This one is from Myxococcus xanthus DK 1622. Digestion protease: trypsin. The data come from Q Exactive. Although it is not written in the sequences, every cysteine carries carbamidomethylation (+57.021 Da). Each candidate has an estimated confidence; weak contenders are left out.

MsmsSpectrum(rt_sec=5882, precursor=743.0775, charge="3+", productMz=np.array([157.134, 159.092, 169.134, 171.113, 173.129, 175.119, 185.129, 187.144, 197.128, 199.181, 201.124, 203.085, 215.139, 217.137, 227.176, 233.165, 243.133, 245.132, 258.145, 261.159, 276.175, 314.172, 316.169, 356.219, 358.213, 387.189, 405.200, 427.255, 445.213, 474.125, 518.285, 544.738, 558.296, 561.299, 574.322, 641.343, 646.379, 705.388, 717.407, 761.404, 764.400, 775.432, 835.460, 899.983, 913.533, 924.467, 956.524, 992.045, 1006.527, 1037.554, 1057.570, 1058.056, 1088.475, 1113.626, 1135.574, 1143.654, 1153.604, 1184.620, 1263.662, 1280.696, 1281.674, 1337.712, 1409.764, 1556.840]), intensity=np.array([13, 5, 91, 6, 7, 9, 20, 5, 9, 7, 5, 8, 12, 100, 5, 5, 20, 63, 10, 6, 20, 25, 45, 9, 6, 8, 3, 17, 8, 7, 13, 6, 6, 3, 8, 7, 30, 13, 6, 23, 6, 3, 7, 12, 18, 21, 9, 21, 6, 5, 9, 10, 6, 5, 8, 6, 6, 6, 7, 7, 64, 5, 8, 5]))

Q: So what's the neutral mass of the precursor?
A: Result 2226.211 Da; calc: (m/z − 1.00728) × 3.

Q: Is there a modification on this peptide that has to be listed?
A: Yes, list deamidation on N13.

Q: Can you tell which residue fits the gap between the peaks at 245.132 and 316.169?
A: The two peaks differ by 71.037; this matches alanine (A), residue mass 71.037.

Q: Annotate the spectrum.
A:
* 157.134 = int. AL-28
* 185.129 = int. AL
* 203.085 = int. MA
* 215.139 = int. LE-28
* 217.137 = a2
* 233.165 = int. LF-28
* 243.133 = int. LE
* 245.132 = b2
* 258.145 = y2-18
* 261.159 = int. LF
* 314.172 = int. ALE
* 316.169 = b3
* 356.219 = int. LEL
* 358.213 = int. PFI
* 387.189 = y3-18
* 405.200 = y3
* 427.255 = int. ALEL
* 445.213 = int. MALE
* 518.285 = y4
* 558.296 = b5
* 641.343 = y10^2
* 646.379 = y5
* 705.388 = y11^2
* 761.404 = y6
* 764.400 = int. PFIYN[Deamidated]K
* 835.460 = y13^2
* 899.983 = y14^2
* 924.467 = y7
* 956.524 = y15^2
* 992.045 = y16^2
* 1037.554 = y8
* 1057.570 = y17^2
* 1184.620 = y9
* 1263.662 = y10-18
* 1281.674 = y10
* 1409.764 = y11
* 1556.840 = y12

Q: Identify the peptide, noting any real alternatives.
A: IMALELFKPFIYN[Deamidated]KLEEK
Confidence: near certain

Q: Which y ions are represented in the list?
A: y3, y4, y5, y6, y7, y8, y9, y10, y11, y12, y13, y14, y15, y16 and y17.

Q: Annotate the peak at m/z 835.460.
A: It is y13^2 at m/z 835.460: the last 13 residues (LFKPFIYNKLEEK), charge 2+.